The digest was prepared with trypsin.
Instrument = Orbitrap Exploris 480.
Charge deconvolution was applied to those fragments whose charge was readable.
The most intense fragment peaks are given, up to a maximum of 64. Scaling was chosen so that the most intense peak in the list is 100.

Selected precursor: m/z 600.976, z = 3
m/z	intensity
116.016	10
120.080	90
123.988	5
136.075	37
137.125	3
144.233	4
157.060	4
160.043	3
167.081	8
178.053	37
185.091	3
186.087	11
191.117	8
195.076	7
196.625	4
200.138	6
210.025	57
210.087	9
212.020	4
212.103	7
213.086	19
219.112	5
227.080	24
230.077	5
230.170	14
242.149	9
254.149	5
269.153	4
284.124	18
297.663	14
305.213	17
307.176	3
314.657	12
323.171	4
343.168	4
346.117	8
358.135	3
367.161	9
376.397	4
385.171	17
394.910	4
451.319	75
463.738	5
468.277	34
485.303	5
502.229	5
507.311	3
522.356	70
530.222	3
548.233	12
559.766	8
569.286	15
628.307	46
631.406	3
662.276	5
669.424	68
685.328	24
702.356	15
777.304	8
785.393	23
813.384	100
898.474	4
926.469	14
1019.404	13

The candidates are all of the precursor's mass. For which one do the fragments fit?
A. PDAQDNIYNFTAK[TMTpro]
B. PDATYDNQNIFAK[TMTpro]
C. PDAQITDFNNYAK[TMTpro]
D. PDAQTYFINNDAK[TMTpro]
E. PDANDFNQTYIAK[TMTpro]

Option B. Ion types: b and y; matched: 4 for A, 9 for B, 4 for C, 4 for D and 4 for E.

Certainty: 98%
Assigned peaks:
120.080  immonium F
136.075  immonium Y
185.091  a2
191.117  int FA-CO
195.076  b2-H2O
213.086  b2
219.112  int FA
230.077  int DN
284.124  b3
305.213  tag ion
358.135  int DNQ
367.161  b4-H2O
385.171  b4
451.319  y1
522.356  y2
530.222  b5-H2O
548.233  b5
669.424  y3
777.304  b7
1019.404  b9